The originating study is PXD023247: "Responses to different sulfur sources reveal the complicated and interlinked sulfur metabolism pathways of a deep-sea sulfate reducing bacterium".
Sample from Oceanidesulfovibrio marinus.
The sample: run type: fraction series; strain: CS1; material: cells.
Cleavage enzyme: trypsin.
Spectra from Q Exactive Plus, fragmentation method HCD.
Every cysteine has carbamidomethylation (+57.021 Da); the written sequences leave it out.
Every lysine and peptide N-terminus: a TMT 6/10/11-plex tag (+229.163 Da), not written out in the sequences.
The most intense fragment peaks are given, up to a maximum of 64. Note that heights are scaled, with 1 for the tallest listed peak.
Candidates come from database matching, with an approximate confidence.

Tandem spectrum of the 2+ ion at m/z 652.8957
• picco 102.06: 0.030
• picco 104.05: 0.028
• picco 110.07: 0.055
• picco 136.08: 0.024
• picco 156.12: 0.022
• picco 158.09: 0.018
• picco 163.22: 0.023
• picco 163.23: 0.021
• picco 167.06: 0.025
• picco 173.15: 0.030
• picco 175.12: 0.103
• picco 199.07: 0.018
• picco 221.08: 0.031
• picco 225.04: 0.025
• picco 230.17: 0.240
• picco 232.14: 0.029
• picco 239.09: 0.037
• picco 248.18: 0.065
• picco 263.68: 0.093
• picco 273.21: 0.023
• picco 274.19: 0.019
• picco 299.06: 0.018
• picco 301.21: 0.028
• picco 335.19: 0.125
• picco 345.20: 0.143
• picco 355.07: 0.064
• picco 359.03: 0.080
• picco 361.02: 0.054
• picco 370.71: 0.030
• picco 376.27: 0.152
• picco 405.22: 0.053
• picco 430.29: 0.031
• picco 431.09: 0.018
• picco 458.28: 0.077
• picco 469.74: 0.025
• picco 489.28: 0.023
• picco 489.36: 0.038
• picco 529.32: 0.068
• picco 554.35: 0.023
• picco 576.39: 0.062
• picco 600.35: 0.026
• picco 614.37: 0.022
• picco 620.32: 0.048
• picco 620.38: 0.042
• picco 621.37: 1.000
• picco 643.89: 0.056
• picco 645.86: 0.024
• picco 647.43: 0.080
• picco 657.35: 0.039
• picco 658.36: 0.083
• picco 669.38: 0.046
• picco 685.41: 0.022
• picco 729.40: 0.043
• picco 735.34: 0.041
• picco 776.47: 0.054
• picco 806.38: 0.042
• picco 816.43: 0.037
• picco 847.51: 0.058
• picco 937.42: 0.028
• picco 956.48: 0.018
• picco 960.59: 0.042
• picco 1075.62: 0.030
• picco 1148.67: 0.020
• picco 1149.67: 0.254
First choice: DIAEATVK 99%
Precursor mass error: +1.2 ppm; Share of listed intensity explained: 29%; Backbone bonds with an ion: 6 of 7; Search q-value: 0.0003; From protein: HTH merR-type domain-containing protein (DQK91_03845, A0A6P1ZL34); Position in protein: 16-23; Measured neutral mass: 1303.777 Da; Peptide ends: one end was not made by the enzyme
Identified fragments: immonium E 102.06 | cleaved tag 230.17 | b1 345.20 | y1 376.27 | a2 430.29 | b2 458.28 | b3 529.32 | y3 576.39 | prec-18(2+) 643.89 | y4 647.43 | b4 658.36 | b5 729.40 | y5 776.47 | y6 847.51 | y7 960.59